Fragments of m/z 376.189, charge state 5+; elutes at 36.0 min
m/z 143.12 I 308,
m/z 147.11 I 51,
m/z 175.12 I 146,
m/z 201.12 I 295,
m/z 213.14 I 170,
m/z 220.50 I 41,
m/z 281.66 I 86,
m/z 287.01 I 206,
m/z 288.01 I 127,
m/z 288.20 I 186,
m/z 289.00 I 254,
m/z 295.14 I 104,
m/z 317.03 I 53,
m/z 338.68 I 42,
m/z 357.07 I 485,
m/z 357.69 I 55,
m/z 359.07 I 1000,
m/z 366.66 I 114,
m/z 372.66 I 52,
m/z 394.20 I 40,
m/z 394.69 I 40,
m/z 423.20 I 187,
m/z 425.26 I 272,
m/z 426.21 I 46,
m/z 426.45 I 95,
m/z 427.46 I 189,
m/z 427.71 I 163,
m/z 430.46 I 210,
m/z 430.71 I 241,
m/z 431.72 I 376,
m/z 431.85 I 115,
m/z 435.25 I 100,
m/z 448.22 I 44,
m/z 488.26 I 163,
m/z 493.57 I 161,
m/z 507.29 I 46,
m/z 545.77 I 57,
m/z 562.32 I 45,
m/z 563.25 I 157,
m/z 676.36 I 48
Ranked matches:
1. (+43.01)-IELHNHDLGENHHLR, probability 0.99
Formula: C79H121N29O25; Monoisotopic mass: 1875.9088 Da; Intensity explained: 31%; Species: Homo sapiens; Measured neutral mass: 1875.909 Da; Order not shown by the fragments: I1-L3, H4-H6, G9-E10
Fragment assignments: 175.12 y(1), 213.14 y(3)^2, 281.66 y(4)^2, 288.20 y(2), 338.68 y(5)^2, 394.20 b(6)^2, 394.69 y(6)-NH3^2, 423.20 y(7)-NH3^2, 425.26 y(3), 431.72 y(7)^2, 488.26 y(8)^2, 493.57 y(12)^3, 545.77 y(9)^2, 562.32 y(4), 676.36 y(5)

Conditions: This one is from Homo sapiens. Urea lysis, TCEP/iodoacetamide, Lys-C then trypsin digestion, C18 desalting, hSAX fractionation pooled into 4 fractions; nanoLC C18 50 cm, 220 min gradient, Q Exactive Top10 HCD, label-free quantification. Sample conditions: strain: NB4; material: cells; medium: RPMI-1640; method: label-free nanoLC-MS/MS, Q Exactive, Top10 HCD. Tandem mass spectra were obtained by HCD.